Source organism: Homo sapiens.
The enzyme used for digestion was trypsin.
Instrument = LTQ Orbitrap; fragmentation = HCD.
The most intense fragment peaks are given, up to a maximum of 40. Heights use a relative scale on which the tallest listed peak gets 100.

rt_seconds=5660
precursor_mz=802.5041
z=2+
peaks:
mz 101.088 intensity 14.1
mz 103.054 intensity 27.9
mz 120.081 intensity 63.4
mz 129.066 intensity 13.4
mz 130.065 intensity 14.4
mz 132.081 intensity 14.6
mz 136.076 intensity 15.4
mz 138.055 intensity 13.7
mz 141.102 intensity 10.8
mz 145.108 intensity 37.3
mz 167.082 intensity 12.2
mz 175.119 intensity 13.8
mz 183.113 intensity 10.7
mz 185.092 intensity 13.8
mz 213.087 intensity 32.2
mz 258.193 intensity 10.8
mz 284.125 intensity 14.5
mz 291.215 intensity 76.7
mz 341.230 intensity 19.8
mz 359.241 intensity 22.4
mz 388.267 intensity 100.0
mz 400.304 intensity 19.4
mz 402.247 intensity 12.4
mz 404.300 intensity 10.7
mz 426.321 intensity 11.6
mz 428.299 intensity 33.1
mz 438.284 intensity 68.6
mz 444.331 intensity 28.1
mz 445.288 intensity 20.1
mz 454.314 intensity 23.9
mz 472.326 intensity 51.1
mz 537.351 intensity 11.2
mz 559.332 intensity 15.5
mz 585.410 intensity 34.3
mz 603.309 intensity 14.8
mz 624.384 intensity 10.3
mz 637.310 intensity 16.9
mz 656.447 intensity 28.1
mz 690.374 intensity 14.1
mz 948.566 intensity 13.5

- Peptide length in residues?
  Its length is 12 residues.

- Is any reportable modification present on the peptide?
  Yes (an iTRAQ 4-plex tag on the N-terminus and an iTRAQ 4-plex tag on K12).

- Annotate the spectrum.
  291.215: y1 +K(itraq4) | 438.284: y2 +F | 537.351: y3 +V | 624.384: y4 +S | 948.566: y7 +PLN | 258.193: b1 +(itraq4)-L | 359.241: b2 +T | 472.326: b3 +L | 585.410: b4 +L | 656.447: b5 +A | 341.230: b2-H2O | 454.314: b3-H2O | 444.331: a3 | 120.081: F immonium | 145.108: cleaved tag

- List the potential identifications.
  (itraq4)-LTLLAPLNSVFK(itraq4)
Est. probability: 99%